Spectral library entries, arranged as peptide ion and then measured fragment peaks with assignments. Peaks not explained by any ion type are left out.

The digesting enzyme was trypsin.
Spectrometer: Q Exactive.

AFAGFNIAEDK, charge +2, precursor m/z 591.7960
120.081;100 <imm. F>
191.118;47 <a2>
219.113;18 <b2>
462.221;14 <y4>
129.103;10 <y1-H2O>
964.480;10 <y9>
262.140;7 <y2>
205.098;7 <internal-GF>
147.113;7 <y1>
319.141;6 <internal-GFN>
893.440;5 <y8>
390.181;5 <internal-AGFN>
130.087;5 <y1-NH3>
200.140;4 <internal-NI-CO>
689.345;4 <y6>
575.303;4 <y5>
373.172;4 <y3-H2O>
276.134;3 <internal-FAG>
228.135;3 <internal-NI>
262.118;3 <internal-FN>
177.103;3 <internal-GF-CO>
102.055;2 <imm. E>
201.087;2 <internal-AE>
101.072;1 <internal-AG-CO>
299.171;1 <internal-NIA>
129.066;1 <internal-AG>
245.075;1 <internal-ED>
Certainty: 99%

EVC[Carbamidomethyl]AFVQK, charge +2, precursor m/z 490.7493
201.124;100 <a2>
379.144;90 <internal-C[Carbamidomethyl]AF>
133.044;87 <imm. C(cam)>
258.145;69 <y2-NH3>
129.103;55 <y1-H2O>
371.140;37 <b3-H2O>
257.161;36 <y2-H2O>
374.240;32 <y3>
592.347;32 <y5>
275.172;31 <y2>
120.081;29 <imm. F>
521.309;28 <y4>
147.113;26 <y1>
211.108;24 <b2-H2O>
130.087;23 <y1-NH3>
752.378;21 <y6>
101.070;21 <imm. Q>
102.056;17 <a1>
442.178;9 <b4-H2O>
318.182;7 <internal-AFV>
478.214;7 <internal-VC[Carbamidomethyl]AF>
504.280;4 <y4-NH3>
229.118;4 <b2>
261.157;3 <y4 2+>
Certainty: 99%

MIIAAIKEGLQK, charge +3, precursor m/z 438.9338
129.103;100 <y1-H2O>
217.137;85 <a2>
104.054;57 <imm. M>
147.113;25 <y1>
702.414;25 <y6>
256.166;23 <internal-IAA>
258.145;18 <y2-NH3>
957.570;16 <y9>
130.086;15 <y1-NH3>
102.056;11 <imm. E>
574.323;10 <y5>
101.072;10 <imm. Q>
815.501;8 <y7>
445.279;8 <y4>
428.250;7 <y4-NH3>
886.538;6 <y8>
245.131;6 <b2>
275.172;4 <y2>
257.162;3 <y2-H2O>
Certainty: 99%

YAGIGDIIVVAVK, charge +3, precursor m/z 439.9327
136.076;100 <imm. Y>
515.356;80 <y5>
143.118;78 <internal-GI-CO>
317.219;74 <y3>
270.182;71 <internal-VVA>
147.113;70 <y1>
199.145;56 <internal-VV>
246.182;55 <y2>
171.113;54 <internal-GI>
416.289;54 <y4>
292.131;45 <b3>
207.113;43 <a2>
129.103;37 <y1-H2O>
171.150;36 <internal-VV-CO>
130.087;35 <y1-NH3>
235.108;33 <b2>
343.162;29 <internal-GIGD>
185.165;29 <internal-IV-CO>
213.160;23 <internal-IV>
577.263;22 <b6>
377.218;21 <a4>
628.435;18 <y6>
383.265;10 <internal-IVVA>
312.228;10 <internal-IVV>
286.140;7 <internal-IGD>
369.252;6 <internal-VVAV>
405.217;5 <b4>
227.177;5 <internal-II>
549.268;5 <a6>
228.135;4 <internal-GIG>
Certainty: 99%

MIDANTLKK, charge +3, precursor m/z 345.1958
129.103;100 <y1-H2O>
104.051;73 <imm. M>
217.137;50 <a2>
147.113;26 <y1>
130.086;23 <y1-NH3>
275.207;21 <y2>
603.376;8 <y5>
789.451;8 <y7>
287.135;7 <internal-ANT>
388.291;7 <y3>
674.427;6 <y6>
402.164;6 <internal-DANT>
269.125;5 <internal-ANT-H2O>
257.196;4 <y2-H2O>
Certainty: 99%

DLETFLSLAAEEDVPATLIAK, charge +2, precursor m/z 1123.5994
713.456;100 <y7>
201.124;45 <a2>
383.230;33 <internal-PATL>
441.202;29 <b4-H2O>
588.267;27 <b5-H2O>
229.119;25 <b2>
218.150;18 <y2>
496.314;13 <internal-PATLI>
252.135;13 <internal-PAT-H2O>
1327.690;13 <y13>
331.234;13 <y3>
102.055;13 <imm. E>
444.319;12 <y4>
459.212;11 <b4>
270.145;11 <internal-PAT>
545.364;10 <y5>
812.521;10 <y8>
1256.662;9 <y12>
120.081;9 <imm. F>
358.161;9 <b3>
147.113;8 <y1>
927.537;8 <y9>
129.102;7 <y1-H2O>
Certainty: 99%